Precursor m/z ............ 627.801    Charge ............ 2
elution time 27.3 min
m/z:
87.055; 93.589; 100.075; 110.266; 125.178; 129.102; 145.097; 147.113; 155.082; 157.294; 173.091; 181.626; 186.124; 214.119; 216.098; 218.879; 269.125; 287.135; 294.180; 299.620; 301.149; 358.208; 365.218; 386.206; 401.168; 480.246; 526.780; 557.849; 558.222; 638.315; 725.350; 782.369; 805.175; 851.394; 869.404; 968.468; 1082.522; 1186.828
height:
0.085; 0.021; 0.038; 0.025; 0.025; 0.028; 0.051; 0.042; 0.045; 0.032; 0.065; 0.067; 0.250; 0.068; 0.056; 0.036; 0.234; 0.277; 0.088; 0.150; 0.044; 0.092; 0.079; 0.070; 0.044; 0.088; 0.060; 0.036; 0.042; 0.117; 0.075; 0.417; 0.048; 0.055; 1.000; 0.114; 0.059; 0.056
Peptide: ATNVSGSGTDAFK
Est. probability: 99%
Elemental formula: C52H83N15O21; Theoretical neutral mass: 1253.5888 Da; Intensity explained: 84%; Backbone bonds with an ion: 10 of 12; Species: Arabidopsis thaliana
Fragment annotation: 869.404 (y(9)), 782.369 (y(8)), 287.135 (b(3)), 186.124 (int. NV-CO), 269.125 (b(3)-H2O), 638.315 (y(6)), 968.468 (y(10)), 358.208 (a(4)), 294.180 (y(2)), 480.246 (y(4)), 87.055 (N immonium), 365.218 (y(3)), 725.350 (y(7)), 386.206 (b(4)), 214.119 (int. NV), 173.091 (b(2)), 1082.522 (y(11)), 216.098 (int. TN), 851.394 (y(9)-H2O), 145.097 (a(2)), 155.082 (b(2)-H2O), 301.149 (int. NVS), 147.113 (y(1)), 129.102 (y(1)-H2O)

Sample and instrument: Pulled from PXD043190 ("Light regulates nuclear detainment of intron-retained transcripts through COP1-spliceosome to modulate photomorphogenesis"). organism=Arabidopsis thaliana. The sample: genotype: DCS3 overexpression (HA tag); treatment: immunoprecipitation bait DCS3 (HA tag). Protein digestion was performed with trypsin. Instrument = Orbitrap Fusion; fragmentation = HCD.